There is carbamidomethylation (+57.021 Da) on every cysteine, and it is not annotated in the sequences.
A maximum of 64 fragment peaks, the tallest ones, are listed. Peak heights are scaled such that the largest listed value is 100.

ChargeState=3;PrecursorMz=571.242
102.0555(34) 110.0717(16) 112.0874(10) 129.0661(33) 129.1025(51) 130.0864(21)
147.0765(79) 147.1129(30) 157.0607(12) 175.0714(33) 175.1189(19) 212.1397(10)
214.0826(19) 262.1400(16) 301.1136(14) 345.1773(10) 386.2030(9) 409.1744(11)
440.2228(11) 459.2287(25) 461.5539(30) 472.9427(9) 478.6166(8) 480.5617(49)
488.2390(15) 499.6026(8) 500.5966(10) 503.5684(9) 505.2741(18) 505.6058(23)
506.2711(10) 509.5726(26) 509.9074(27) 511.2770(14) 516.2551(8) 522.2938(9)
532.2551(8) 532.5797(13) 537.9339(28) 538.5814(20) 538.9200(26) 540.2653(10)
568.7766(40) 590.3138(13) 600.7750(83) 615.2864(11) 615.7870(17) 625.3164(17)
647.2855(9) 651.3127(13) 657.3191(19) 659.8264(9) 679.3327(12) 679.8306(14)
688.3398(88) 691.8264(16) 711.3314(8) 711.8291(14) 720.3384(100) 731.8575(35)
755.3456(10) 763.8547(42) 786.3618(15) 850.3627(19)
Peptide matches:
#1 SSGS(+79.97)LGHRPSQEM(+15.99)DK - 0.98
PTMs: phosphorylation on S4 and oxidation on M13 | Explained intensity: 52% | Bonds covered: 7 of 14 | Taxon: Homo sapiens
Explained peaks:
147.1129  y1 +K
262.1400  y2 +D
409.1744  y3 +M(+15.99)
850.3627  y7
600.7750  y10(2+) +GHR
657.3191  y11(2+) +L
175.0714  b2 +SS
129.1025  y1-18
130.0864  y1-17
345.1773  y3-64
786.3618  y7-64
568.7766  y10-64(2+)
625.3164  y11-64(2+)
691.8264  y12-98(2+)
720.3384  y13-98(2+)
763.8547  y14-98(2+)
157.0607  b2-18
214.0826  b3-18
301.1136  b4-98
147.0765  a2
538.5814  precursor-98(3+)
102.0555  E immonium
110.0717  H immonium
112.0874  R-17 immonium
538.9200  precursor-98(3+)+i

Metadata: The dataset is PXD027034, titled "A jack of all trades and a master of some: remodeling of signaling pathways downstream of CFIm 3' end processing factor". The sample was prepared from Homo sapiens. Spectra were acquired on Q Exactive HF.